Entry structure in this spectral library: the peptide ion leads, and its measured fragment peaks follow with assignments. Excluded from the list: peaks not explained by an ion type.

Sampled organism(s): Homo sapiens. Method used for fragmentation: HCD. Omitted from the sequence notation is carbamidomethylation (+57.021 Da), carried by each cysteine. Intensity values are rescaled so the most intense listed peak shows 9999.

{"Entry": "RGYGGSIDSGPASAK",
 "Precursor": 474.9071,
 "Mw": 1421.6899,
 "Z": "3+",
 "mzs": [129.103,130.087,131.082,136.077,147.113,155.082,159.077,175.072,201.124,203.067,218.151,229.119,237.141,258.146,280.635,305.183,357.676,376.221,377.194,434.217,463.244,473.274,491.239,530.296,550.277,560.261,578.271,617.328,714.345,732.355,806.384],
 "intensities": [984,565,3657,1041,1355,364,2727,393,811,319,478,1371,962,358,274,1088,303,398,302,458,269,2024,1803,2485,2658,3552,9999,3620,1782,4611,1368],
 "label": ["y1-H2O","y1-NH3","int(AS-CO)","Imm-Y","y1","int(GP)","int(AS)","int(DS-CO)","y2-NH3","int(DS)","y2","int(ID)","y5++","int(GSI)","b6-H2O++","y3","y8-H2O++","y4","b3","b4","a5","y5","b5","y6","a6","b6-H2O","b6","y7","y8-H2O","y8","b8"]}
Probability correct: 99%

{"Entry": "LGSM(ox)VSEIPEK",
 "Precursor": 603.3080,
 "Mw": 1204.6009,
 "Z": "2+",
 "mzs": [129.102,130.086,143.118,147.113,171.113,199.108,217.064,227.102,235.075,240.134,258.144,274.084,276.155,292.096,334.143,355.197,373.208,387.168,391.163,405.180,442.738,474.738,476.253,504.250,518.255,537.760,571.309,594.303,615.334,656.323,702.370,720.322,769.405,801.434,815.399,833.410,884.472,948.469,971.500,1028.525,1035.499,1092.521],
 "intensities": [730,787,426,1720,1267,558,440,2036,1308,735,1313,269,729,708,417,471,9999,769,395,646,410,330,600,359,312,646,693,542,619,318,3720,593,249,2817,345,262,263,529,254,635,357,1218],
 "label": ["y1-H2O","y1-NH3","a2","y1","b2","int(PE-CO)","int(SM(ox)-H2O)","int(PE)","int(SM(ox))","b3-H2O","b3","int(GSM(ox)-H2O)","y2","int(GSM(ox))","int(SM(ox)V)","y3-H2O","y3","b4-H2O","int(GSM(ox)V)","b4","y8-CH4SO++","y8++","a5","b5","y9++","y10-H2O++","parent-CH4SO++","parent-H2O++","y5","b7-CH4SO","y6","b7","b8-CH4SO","y7","b8-H2O","b8","y8-CH4SO","y8","y9-CH4SO","y10-CH4SO","y9","y10"]}
Probability correct: 99%